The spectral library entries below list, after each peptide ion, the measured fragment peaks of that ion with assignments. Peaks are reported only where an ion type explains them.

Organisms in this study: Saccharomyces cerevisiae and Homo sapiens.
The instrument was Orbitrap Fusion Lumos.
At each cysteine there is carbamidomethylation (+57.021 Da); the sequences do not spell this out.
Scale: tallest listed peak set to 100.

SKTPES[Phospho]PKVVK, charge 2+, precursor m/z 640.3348
[129.1021, 100] <y1-H2O>
[147.1125, 29] <y1>
[216.1342, 91] <b2>
[246.1809, 15] <y2>
[299.1715, 26] <b3-H2O>
[317.1824, 46] <b3>
[532.7726, 16] <y9²⁺>
[570.3986, 20] <y5>
[591.3467, 69] <parent-H3PO4²⁺>
[631.3318, 35] <parent-H2O²⁺>
[849.4057, 14] <y7-NH3>
[865.5155, 60] <y8-H3PO4>
[963.4922, 90] <y8>
[966.5612, 25] <y9-H3PO4>
[1035.5868, 18] <b10-H3PO4>
[1046.5337, 12] <y9-H2O>
[1064.5413, 28] <y9>
Match confidence: near certain

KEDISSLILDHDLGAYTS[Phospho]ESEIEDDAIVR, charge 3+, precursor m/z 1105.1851
[175.1190, 20] <y1>
[240.1341, 20] <b2-H2O>
[258.1445, 18] <b2>
[274.1873, 19] <y2>
[373.1726, 26] <b3>
[458.3094, 54] <y4>
[486.2553, 25] <b4>
[573.3375, 34] <y5>
[683.8464, 75] <b12²⁺>
[688.3627, 34] <y6>
[740.3886, 36] <b13²⁺>
[768.8973, 24] <b14²⁺>
[769.4012, 25] <b14²⁺ iso1>
[773.4039, 31] <b7>
[804.4191, 86] <b15²⁺>
[817.4041, 65] <y7>
[885.9512, 48] <b16²⁺>
[927.4703, 21] <b17-H2O²⁺>
[930.4918, 71] <y8>
[936.4704, 17] <b17²⁺>
[999.5738, 36] <b9>
[1059.5350, 39] <y9>
[1072.5242, 28] <parent-H3PO4³⁺>
[1072.8582, 61] <parent-H3PO4³⁺ iso1>
[1099.1768, 16] <parent-H2O³⁺>
[1114.5972, 32] <b10>
[1146.5637, 100] <y10>
[1275.6017, 26] <y11>
[1344.6334, 43] <y12-H3PO4>
[1345.6177, 20] <y12-H3PO4 iso1>
[1366.6827, 38] <b12>
[1442.6011, 22] <y12>
[1445.6748, 66] <y13-H3PO4>
[1471.7068, 34] <b27-H3PO4²⁺>
[1543.6337, 17] <y13>
[1608.7579, 18] <y14-H3PO4>
[1834.7756, 18] <y16>
Match confidence: very likely

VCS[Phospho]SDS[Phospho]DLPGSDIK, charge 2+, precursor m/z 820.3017
[147.1123, 6] <y1>
[183.1483, 7] <int(LP-CO)>
[211.1431, 5] <int(LP)>
[232.1096, 4] <a2>
[260.1054, 18] <b2>
[260.1958, 9] <y2>
[357.1396, 8] <int(PGSD)>
[462.2527, 4] <y4>
[470.2233, 6] <int(PGSDI)>
[519.2750, 8] <y5>
[598.3165, 5] <y6-H2O>
[616.3282, 100] <y6>
[641.7599, 6] <y12-H3PO4²⁺>
[721.7793, 7] <y13-H3PO4²⁺>
[729.4120, 12] <y7>
[813.2081, 9] <b7-H3PO4>
[844.4371, 6] <y8>
[911.1870, 3] <b7>
[913.4633, 5] <y9-H3PO4>
[926.2878, 5] <b8-H3PO4>
[1011.4313, 7] <y9>
[1028.4830, 5] <y10-H3PO4>
[1115.5155, 7] <y11-H3PO4>
[1213.5039, 7] <y11>
[1282.5142, 13] <y12-H3PO4>
Match confidence: very likely